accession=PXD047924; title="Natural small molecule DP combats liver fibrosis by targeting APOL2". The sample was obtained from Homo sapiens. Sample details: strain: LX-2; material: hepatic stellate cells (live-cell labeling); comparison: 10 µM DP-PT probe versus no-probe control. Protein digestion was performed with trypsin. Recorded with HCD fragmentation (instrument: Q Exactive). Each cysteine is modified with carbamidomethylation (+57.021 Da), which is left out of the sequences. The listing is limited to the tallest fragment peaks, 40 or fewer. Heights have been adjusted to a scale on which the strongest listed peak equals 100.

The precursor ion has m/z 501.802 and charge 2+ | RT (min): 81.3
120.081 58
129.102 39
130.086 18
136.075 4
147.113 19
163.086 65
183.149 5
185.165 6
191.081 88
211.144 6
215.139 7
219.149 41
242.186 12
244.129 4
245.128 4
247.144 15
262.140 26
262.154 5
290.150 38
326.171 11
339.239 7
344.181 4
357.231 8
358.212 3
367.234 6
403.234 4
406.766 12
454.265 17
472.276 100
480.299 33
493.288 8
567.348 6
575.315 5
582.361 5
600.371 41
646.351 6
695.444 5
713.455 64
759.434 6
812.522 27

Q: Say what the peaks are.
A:
y1 +K: 147.113
y2 +D: 262.140
y4 +PI: 472.276
y5 +K: 600.371
y6 +I: 713.455
y6²⁺: 357.231
y7 +V: 812.522
y7²⁺: 406.766
b1 +[Carbamyl]-F: 191.081
b2 +V: 290.150
b3 +I: 403.234
y1-H2O: 129.102
y1-NH3: 130.086
y2-H2O: 244.129
y4-H2O: 454.265
y5-H2O: 582.361
y6-H2O: 695.444
a1: 163.086
a2: 262.154
p-NH3²⁺: 493.288
int PI-CO: 183.149
int PI: 211.144
int IK: 242.186
int PID: 326.171
int IKP: 339.239
immonium F: 120.081

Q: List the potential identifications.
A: [Carbamyl]-FVIKPIDK 90%

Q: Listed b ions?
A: b1, b2 and b3.

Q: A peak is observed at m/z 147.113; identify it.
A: m/z 147.113 is assigned as y1, that is, the last residue (K), charge 1+.

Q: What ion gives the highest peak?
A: The ion y4 gives the peak at m/z 472.276; it corresponds to the last 4 residues (PIDK), charge 1+.

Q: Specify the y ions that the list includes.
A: y1, y2, y4, y5, y6 and y7.